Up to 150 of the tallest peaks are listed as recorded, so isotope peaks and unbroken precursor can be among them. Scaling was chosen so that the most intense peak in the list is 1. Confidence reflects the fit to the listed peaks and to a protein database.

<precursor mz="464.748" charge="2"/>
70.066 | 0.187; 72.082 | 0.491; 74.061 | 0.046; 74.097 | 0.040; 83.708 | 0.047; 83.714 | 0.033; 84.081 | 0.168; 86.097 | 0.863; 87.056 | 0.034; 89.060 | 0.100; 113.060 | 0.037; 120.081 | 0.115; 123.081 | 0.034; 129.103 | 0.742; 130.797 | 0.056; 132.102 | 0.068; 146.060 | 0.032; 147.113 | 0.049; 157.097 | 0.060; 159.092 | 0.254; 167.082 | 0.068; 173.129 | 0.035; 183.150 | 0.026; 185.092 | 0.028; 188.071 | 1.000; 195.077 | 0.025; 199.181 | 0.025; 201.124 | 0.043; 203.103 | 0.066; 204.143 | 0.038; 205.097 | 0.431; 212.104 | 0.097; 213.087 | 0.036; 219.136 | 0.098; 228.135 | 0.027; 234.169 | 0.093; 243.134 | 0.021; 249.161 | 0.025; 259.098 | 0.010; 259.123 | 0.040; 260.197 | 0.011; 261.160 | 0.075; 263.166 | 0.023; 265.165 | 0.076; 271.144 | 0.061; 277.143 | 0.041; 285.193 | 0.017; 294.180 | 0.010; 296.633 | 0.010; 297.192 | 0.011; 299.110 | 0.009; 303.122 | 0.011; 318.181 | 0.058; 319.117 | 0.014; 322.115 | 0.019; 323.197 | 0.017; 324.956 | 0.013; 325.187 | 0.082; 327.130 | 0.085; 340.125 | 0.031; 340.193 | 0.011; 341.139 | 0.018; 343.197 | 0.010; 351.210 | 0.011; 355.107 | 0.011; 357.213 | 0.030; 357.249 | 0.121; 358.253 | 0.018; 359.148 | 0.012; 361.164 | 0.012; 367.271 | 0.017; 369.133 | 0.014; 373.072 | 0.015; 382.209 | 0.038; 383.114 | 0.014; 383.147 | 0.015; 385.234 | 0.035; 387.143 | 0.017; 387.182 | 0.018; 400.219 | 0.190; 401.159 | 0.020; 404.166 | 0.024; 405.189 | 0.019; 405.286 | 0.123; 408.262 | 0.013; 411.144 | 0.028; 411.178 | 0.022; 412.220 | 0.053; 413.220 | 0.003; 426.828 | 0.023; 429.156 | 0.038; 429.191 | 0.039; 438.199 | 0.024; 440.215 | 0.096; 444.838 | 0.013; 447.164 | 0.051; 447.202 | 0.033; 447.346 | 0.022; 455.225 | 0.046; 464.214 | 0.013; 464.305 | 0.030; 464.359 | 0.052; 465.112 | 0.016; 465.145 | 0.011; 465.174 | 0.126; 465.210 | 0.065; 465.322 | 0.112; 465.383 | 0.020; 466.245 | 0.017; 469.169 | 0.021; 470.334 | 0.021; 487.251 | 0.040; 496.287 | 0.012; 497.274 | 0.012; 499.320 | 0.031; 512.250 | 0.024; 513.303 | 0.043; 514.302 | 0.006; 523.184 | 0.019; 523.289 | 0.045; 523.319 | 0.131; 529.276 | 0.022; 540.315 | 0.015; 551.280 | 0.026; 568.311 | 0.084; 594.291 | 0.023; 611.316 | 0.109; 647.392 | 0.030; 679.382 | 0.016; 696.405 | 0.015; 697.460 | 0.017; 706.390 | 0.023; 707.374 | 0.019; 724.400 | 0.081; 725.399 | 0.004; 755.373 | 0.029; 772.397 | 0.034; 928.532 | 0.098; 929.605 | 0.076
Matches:
1. GVKDPNLW - 99%
Modifications: none
Calculated monoisotopic mass: 927.4814 Da
Source protein: Transcription elongation factor SPT5 (SUPT5H, O00267)
Position in protein: 173-180
Organism: Homo sapiens
Observed mass: 927.481 Da
Order taken from the database: G1-V2
Peak assignments: y(1) 205.10, y(2) 318.18, y(4) 529.28, y(6) 772.40, b(2) 157.10, b(3) 285.19, b(4) 400.22, b(5) 497.27, b(6) 611.32, b(7) 724.40, y(4)-17 512.25, y(6)-17 755.37, b(4)-18 382.21, b(6)-17 594.29, b(7)-18 706.39, b(7)-17 707.37, a(2) 129.10, a(7) 696.41, int(DP-28) 185.09, int(PN) 212.10, int(DP) 213.09, int(NL) 228.14, int(PNL) 325.19, int(DPN) 327.13, int(VKD) 343.20, int(DPNL) 440.22, int(KDPN) 455.23, imm(P) 70.07, imm(V) 72.08, imm(K-17) 84.08, imm(L/I) 86.10, imm(N) 87.06, imm(W) 159.09, b(7) 13C 725.40

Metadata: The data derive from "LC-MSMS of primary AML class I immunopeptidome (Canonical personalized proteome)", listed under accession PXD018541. Origin (species): Homo sapiens. Recorded for this sample: material: leukemic blasts; clinical group: acute myeloid leukemia; extract: MHC class I peptides. No digest: the peptides were measured without adding a protease. The measurements were made on Q Exactive HF.